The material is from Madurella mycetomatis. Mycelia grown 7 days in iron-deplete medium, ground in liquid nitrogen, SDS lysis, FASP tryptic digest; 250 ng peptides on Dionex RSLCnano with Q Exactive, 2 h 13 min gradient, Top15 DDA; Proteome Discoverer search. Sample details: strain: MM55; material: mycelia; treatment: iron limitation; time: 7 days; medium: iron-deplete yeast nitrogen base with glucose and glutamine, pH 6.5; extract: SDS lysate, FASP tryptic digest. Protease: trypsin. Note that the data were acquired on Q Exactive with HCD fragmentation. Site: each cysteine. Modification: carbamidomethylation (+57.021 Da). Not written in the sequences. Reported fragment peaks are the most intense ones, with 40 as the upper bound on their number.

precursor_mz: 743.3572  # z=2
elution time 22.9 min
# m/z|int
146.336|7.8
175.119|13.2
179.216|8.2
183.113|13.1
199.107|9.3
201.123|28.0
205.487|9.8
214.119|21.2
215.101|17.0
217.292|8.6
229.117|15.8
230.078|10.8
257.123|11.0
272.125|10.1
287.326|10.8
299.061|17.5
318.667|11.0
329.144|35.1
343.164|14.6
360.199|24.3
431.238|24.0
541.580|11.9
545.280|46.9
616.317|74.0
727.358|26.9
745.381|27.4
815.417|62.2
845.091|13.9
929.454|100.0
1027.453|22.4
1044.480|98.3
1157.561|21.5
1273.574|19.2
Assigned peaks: 175.119: y(1) +R, 360.199: y(4) +GGA, 431.238: y(5) +A, 545.280: y(6) +N, 616.317: y(7) +A, 815.417: y(9) +AQ, 929.454: y(10) +N, 1044.480: y(11) +D, 1157.561: y(12) +L, 214.119: b(3) +GGV, 329.144: b(4) +D, 727.358: y(8)-NH3, 1027.453: y(11)-NH3, 201.123: int DL-CO, 215.101: int VD, 229.117: int DL, 230.078: int DN, 257.123: int ANA, 272.125: int GVD
Peptide candidates:
#1 GGVDLDNAQANAGGAR (99%)
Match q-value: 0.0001